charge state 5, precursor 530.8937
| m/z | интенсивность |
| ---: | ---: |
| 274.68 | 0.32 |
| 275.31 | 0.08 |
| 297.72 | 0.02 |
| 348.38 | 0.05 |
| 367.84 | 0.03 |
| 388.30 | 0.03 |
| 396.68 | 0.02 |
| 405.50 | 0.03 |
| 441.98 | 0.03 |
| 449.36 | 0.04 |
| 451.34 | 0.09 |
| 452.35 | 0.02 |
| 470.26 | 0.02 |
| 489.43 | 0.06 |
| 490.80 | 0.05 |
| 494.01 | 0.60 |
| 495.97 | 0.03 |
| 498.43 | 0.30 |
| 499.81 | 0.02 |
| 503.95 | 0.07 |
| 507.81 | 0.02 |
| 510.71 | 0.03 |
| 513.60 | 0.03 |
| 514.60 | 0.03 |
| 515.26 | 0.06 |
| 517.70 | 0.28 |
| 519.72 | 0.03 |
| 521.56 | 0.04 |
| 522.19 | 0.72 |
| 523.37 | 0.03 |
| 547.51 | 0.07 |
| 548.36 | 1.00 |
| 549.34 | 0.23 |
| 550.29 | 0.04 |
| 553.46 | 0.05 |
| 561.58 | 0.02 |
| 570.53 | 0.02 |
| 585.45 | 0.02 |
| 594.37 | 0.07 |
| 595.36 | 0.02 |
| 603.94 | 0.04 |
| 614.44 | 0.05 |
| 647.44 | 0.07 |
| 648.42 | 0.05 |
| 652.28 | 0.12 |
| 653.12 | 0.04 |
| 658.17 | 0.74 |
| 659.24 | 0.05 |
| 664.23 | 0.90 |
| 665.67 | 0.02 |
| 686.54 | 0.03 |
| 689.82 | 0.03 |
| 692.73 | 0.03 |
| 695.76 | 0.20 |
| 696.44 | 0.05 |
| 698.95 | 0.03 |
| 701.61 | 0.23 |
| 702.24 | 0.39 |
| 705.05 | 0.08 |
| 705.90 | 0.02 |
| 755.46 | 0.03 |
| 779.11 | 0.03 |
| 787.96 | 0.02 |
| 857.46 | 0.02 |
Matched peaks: 548.36: y2; 274.68: y2++; 549.34: y2 isotope; 451.34: y1; 594.37: b3; 452.35: y1 isotope; 595.36: b3 isotope
What it could be:
- (tmtpro)-AFATDSTDAEEDK(tmtpro)IPK(tmtpro)	secure, 99%
Theoretical neutral mass: 2649.4319 Da
Error: +0.1 ppm
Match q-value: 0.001

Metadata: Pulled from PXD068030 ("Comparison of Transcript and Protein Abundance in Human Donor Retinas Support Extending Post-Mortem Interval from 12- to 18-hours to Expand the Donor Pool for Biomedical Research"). Species sampled: Homo sapiens. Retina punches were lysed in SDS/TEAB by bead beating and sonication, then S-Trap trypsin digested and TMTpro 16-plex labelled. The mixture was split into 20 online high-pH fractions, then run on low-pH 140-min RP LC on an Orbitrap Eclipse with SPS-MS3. Recorded for this sample: material: retina (macular punch inferior to fovea); mixed in multiplex: post-mortem interval 12 h and 18 h, 7 donors; fraction: high pH fraction 25% acetonitrile. Digestion of the proteins employed trypsin. Recorded with CID fragmentation (instrument: Orbitrap Eclipse). Expect fragment mass errors of up to 0.5 m/z.